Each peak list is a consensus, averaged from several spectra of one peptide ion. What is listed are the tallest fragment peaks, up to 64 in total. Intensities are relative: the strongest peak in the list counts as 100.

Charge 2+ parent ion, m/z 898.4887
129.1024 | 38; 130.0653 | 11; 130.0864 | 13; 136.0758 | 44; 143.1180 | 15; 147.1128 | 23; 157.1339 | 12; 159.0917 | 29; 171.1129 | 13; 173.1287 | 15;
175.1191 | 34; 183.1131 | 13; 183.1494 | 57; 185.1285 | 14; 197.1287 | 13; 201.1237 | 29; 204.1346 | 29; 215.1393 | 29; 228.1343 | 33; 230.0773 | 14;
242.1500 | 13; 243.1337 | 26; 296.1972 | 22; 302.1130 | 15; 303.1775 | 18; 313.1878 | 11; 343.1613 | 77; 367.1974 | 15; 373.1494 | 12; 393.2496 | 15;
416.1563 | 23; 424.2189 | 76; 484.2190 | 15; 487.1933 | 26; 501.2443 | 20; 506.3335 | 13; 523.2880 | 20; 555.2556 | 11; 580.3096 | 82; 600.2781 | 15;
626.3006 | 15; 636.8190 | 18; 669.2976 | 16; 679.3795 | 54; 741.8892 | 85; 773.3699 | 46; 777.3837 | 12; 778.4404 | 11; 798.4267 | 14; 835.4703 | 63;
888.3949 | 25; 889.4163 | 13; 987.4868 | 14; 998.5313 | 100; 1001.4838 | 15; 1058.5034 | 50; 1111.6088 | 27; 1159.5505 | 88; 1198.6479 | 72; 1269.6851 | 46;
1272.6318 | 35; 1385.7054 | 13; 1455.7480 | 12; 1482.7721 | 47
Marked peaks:
- 175.1191: y1
- 303.1775: y2
- 626.3006: y5
- 773.3699: y6
- 888.3949: y7
- 1001.4838: y8
- 501.2443: y8(2+)
- 1058.5034: y9
- 1159.5505: y10
- 1272.6318: y11
- 636.8190: y11(2+)
- 1482.7721: y13
- 741.8892: y13(2+)
- 798.4267: y14(2+)
- 201.1237: b2
- 183.1131: b2-H2O
- 296.1972: b3-H2O
- 393.2496: b4-H2O
- 506.3335: b5-H2O
- 173.1287: a2
Candidate sequences:
#1 LSIPLITGLDFGHEQR [99%]
Mods: none | Chemical formula: C81H130N22O24 | Calculated mass: 1794.9628 Da | Residues whose order the peaks leave open: L1-S2, P4-L5, G12-E14

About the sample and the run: Derived from Escherichia coli. Precursors were fragmented using HCD.